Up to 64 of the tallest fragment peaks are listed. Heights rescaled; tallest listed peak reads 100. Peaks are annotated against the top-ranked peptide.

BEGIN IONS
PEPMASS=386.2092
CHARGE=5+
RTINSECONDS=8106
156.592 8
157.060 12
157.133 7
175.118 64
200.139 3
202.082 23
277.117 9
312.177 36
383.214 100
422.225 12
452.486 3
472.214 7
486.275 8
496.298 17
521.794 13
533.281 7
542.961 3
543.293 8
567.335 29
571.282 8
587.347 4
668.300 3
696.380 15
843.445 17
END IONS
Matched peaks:
ion	m/z
y1 +R	175.12
y2 +H	312.18
y2^2+	156.59
y3 +A	383.21
y4 +L	496.30
y5 +A	567.34
y6 +E	696.38
y7 +F	843.45
y7^2+	422.23
y8^2+ +K	486.28
y9^2+ +A	521.79
y14^3+	542.96
b2 +SN	202.08
internal-AK	200.14
internal-FE	277.12
internal-DRAE	472.21
Leading candidate: SNVDRAEIAKFEALAHR
Probability correct: 0.99
Modifications: none
Formula: C83H135N27O26
Share of listed intensity explained: 87%
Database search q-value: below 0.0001
From protein: Ubiquinone biosynthesis O-methyltransferase (ubiG, Q88M10)
Protein's organism: Pseudomonas putida
Neutral mass: 1926.010 Da
Order not shown by the fragments: S1-N2, D4-I8

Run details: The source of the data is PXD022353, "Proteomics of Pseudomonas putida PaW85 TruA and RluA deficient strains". Sample source (organism): Pseudomonas putida KT2440. Protease: trypsin. The peptides were measured on LTQ Orbitrap XL.